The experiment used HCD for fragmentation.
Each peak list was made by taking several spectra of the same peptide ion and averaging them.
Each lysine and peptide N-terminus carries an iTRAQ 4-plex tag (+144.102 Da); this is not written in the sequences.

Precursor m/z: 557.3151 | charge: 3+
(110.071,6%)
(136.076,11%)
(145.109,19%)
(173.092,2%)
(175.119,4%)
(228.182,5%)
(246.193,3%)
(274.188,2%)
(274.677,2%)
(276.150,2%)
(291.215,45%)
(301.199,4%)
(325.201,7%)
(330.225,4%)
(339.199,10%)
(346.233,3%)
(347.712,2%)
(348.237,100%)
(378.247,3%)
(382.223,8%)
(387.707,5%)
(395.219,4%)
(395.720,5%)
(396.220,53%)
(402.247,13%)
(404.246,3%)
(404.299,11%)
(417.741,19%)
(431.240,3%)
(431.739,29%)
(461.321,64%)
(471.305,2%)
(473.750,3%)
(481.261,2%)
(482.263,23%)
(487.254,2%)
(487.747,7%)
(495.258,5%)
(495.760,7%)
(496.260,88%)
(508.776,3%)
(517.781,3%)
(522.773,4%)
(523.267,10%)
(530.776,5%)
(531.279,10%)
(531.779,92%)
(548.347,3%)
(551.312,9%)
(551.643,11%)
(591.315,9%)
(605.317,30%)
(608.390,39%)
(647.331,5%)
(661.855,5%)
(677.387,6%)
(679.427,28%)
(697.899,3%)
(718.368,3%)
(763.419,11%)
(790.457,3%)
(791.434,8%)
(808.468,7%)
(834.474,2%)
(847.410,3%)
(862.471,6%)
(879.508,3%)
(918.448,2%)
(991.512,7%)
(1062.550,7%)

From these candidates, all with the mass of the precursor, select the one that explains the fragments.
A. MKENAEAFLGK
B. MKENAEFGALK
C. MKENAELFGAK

A. Matched b and y ion counts: 23 for A, 17 for B and 16 for C.

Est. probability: 99%
Annotated peaks: 291.22 = y1 | 348.24 = y2 | 461.32 = y3 | 608.39 = y4 | 679.43 = y5 | 808.47 = y6 | 879.51 = y7 | 697.90 = y10 2+ | 276.15 = b1 | 548.35 = b2 | 274.68 = b2 2+ | 677.39 = b3 | 339.20 = b3 2+ | 791.43 = b4 | 396.22 = b4 2+ | 862.47 = b5 | 431.74 = b5 2+ | 991.51 = b6 | 496.26 = b6 2+ | 1062.55 = b7 | 531.78 = b7 2+ | 605.32 = b8 2+ | 661.86 = b9 2+ | 274.19 = y1-NH3 | 330.23 = y2-H2O | 790.46 = y6-H2O | 387.71 = b4-NH3 2+ | 487.25 = b6-H2O 2+ | 487.75 = b6-NH3 2+ | 522.77 = b7-H2O 2+ | 523.27 = b7-NH3 2+ | 834.47 = a5 | 551.31 = prec-H2O 3+ | 551.64 = prec-NH3 3+ | 402.25 = int. KE | 145.11 = intact tag